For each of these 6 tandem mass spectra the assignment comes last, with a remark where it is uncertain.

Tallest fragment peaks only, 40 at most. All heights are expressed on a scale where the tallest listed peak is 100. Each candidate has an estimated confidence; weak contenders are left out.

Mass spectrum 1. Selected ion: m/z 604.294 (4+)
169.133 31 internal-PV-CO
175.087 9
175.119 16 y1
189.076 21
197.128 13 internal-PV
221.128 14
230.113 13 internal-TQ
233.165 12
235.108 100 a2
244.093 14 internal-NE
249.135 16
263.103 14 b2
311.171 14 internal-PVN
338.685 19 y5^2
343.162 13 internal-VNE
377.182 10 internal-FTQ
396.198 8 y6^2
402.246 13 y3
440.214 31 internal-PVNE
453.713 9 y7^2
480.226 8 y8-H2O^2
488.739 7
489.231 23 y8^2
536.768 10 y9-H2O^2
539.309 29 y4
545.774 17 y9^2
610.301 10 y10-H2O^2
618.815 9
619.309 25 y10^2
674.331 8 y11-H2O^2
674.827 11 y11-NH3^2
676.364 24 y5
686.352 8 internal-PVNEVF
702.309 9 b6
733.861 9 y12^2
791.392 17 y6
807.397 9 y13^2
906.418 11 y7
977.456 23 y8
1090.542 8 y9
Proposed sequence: DFPVNEVFTQFLADN(deam)HHQVR
Probability correct: 0.99
Elemental formula: C109H156N30O33

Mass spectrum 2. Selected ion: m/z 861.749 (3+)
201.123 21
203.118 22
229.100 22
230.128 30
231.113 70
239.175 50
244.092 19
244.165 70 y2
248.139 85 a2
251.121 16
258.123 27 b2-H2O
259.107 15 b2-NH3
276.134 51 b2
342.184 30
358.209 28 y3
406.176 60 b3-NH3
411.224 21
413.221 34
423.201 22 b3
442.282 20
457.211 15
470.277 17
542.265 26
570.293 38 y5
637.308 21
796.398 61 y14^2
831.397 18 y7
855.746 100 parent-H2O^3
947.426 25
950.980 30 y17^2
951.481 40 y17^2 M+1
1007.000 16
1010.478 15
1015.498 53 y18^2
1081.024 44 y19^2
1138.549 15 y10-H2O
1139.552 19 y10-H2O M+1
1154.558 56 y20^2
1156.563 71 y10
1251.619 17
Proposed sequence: QFFMED(-h2o)IVLANHPDIFNPDNPK
Probability correct: 0.35
Not ruled out: other, 0.65

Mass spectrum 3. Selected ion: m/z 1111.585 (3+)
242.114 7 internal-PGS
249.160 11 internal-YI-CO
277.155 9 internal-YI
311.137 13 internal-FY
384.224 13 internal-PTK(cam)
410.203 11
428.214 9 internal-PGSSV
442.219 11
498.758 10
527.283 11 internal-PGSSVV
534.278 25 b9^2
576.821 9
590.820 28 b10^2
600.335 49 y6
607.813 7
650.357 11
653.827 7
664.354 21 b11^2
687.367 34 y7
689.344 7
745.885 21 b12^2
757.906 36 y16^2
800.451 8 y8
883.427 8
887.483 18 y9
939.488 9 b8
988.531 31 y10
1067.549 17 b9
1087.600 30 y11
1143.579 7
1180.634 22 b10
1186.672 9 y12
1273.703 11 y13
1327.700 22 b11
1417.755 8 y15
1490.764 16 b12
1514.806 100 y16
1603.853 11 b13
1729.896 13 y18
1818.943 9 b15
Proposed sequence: IAPTK(cam)NEQQLFYISQPGSSVVTSLSPGEAVK
Probability correct: 0.60
Not ruled out: IAPTKNE(cam)QQLFYISQPGSSVVTSLSPGEAVK, 0.10; other, 0.30

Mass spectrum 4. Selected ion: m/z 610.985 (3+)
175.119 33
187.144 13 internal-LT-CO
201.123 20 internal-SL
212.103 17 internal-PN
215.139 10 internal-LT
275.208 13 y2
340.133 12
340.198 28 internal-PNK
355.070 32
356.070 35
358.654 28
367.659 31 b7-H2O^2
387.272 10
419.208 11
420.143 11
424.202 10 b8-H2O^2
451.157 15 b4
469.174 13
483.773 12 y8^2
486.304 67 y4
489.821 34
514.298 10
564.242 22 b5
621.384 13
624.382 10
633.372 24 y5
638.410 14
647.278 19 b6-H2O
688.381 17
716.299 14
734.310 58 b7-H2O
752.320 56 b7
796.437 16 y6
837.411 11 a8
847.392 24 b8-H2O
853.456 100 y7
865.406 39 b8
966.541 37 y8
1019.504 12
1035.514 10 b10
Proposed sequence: HSDE(-h2o)LTSLLGYFPNKK
Probability correct: 0.35
Not ruled out: HSD(-h2o)ELTSLLGYFPNKK, 0.20; HSDELT(-h2o)SLLGYFPNKK, 0.20; HS(-h2o)DELTSLLGYFPNKK, 0.15; other, 0.10

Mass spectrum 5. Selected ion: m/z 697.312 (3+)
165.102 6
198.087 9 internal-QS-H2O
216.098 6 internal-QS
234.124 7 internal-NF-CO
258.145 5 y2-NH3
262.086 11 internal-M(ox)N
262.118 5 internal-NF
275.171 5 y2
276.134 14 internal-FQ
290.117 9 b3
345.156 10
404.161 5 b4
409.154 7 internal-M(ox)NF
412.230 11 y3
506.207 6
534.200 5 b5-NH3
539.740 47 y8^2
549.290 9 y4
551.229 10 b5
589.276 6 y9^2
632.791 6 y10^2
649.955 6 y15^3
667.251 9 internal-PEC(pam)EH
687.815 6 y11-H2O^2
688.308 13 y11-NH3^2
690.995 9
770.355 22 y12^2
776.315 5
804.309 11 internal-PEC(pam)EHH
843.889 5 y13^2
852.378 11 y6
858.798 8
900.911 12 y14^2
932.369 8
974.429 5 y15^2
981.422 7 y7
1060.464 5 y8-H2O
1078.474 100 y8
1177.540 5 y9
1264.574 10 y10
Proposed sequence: AAM(ox)NFFQSVPEC(pam)EHHQK
Probability correct: 0.75
Not ruled out: other, 0.25

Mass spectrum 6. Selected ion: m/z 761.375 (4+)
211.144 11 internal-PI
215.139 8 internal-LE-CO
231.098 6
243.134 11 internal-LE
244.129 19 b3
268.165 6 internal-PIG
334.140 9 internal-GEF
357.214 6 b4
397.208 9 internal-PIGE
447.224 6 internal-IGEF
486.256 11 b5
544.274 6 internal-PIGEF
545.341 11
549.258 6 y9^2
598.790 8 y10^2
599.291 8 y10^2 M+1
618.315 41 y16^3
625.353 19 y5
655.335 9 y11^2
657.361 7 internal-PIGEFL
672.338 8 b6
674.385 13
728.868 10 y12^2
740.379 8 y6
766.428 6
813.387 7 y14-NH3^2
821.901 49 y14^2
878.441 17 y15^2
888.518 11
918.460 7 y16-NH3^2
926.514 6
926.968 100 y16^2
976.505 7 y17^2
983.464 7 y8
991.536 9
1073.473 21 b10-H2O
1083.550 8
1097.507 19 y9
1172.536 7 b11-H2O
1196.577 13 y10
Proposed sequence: SGVLEWC(cam)TGTVPIGEFLVNNEDGAHK(cam)R
Probability correct: 0.40
Not ruled out: SGVLEWC(cam)TGTVPIGEFLVNNEDGAH(cam)KR, 0.35; other, 0.25

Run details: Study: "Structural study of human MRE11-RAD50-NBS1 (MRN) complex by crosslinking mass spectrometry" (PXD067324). Taxonomy: Homo sapiens. Crosslinking mass spectrometry of purified recombinant human MRE11-RAD50-NBS1 (MRN) complex bound to DNA in the presence of ATM, to support cryo-EM structural models of DNA end sensing. One crosslinked gel sample was injected twice with two stepped collision energy settings. Protease for the digest: trypsin. Mass spectrometer: Orbitrap Exploris 480. The peak lists were processed by MaxQuant, which moves fragments of known charge to their 1+ m/z.